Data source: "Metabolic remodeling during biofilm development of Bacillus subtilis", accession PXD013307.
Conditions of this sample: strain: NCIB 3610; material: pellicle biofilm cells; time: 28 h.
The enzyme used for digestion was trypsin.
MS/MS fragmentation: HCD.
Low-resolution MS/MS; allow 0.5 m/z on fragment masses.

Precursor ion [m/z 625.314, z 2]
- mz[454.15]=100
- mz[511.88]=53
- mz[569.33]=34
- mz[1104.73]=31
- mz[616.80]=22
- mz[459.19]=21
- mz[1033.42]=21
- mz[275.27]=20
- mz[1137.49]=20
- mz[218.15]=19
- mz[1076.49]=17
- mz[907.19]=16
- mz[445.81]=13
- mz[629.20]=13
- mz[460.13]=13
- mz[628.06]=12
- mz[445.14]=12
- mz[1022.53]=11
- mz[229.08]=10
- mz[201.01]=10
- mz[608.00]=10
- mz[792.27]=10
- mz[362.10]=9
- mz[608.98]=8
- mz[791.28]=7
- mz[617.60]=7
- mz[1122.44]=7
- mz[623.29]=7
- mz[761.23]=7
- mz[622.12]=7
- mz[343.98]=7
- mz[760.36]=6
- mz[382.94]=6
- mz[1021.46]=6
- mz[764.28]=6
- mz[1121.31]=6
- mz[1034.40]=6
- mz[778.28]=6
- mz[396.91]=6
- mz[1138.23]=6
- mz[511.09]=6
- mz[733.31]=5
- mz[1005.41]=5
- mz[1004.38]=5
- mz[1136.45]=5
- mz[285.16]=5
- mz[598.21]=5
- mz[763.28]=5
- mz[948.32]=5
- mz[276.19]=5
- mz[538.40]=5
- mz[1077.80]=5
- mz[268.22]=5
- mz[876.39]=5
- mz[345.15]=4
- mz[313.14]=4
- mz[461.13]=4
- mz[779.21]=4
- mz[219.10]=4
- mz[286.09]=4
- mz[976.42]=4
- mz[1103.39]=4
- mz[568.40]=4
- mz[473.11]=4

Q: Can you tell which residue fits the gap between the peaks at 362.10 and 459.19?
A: Spacing 97.09 -> proline (P), residue mass 97.05.

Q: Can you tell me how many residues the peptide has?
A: 11 residues long.

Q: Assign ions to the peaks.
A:
218.15 y2 +AK
275.27 y3 +G
362.10 y4 +S
459.19 y5 +P
622.12 y6 +Y
778.28 y7 +R
1021.46 y9 +DQ
1136.45 y10 +D
229.08 b2 +ID
628.06 b5 +DQR
791.28 b6 +Y
1103.39 b10
760.36 y7-H2O
763.28 a6
201.01 a2 or y2-NH3
454.15 b4-H2O or y8 2+

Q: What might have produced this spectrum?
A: IDDQRYPSGAK (99%)